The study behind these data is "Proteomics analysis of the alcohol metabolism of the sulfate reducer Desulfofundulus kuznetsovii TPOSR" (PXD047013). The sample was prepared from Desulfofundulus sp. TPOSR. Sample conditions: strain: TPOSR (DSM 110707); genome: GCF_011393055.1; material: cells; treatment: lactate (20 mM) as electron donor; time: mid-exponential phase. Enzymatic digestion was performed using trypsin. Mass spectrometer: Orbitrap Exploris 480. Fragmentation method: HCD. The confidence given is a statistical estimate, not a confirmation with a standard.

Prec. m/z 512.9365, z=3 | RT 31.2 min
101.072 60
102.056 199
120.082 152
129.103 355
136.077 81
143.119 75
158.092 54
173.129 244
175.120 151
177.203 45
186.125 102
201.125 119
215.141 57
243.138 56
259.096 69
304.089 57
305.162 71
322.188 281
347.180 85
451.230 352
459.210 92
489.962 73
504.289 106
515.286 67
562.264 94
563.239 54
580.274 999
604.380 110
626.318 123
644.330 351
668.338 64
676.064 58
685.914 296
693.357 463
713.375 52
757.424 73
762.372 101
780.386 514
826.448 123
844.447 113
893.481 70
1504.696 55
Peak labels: y4 = 580.274, y6 = 780.386, y5 = 693.357, y3 = 451.230, b6 = 644.330, y2 = 322.188, SL-CO internal = 173.129, imm E = 102.056, imm F = 120.082, y1 = 175.120, b6-H2O = 626.318, b8-H2O = 826.448, SL internal = 201.125, b8 = 844.447, b2 = 186.125, y6-H2O = 762.372, y4-H2O = 562.264, SLEE internal = 459.210, y5^2+ = 347.180, b7 = 757.424, y2-NH3 = 305.162, y7 = 893.481, EE internal = 259.096, b5 = 515.286, LE-CO internal = 215.141, LE internal = 243.138, y1-NH3 = 158.092, y4-NH3 = 563.239
Candidate: GKSLEELSLEEFR
Probability: 0.98
Modifications: none; Formula: C67H109N17O24; Calculated mass: 1535.7831 Da; Mass error: +2.9 ppm; Share of listed intensity explained: 78%; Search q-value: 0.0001; Protein match: Argininosuccinate lyase (argH, A0A1M6E606); Order not shown by the fragments: G1-K2, S3-E5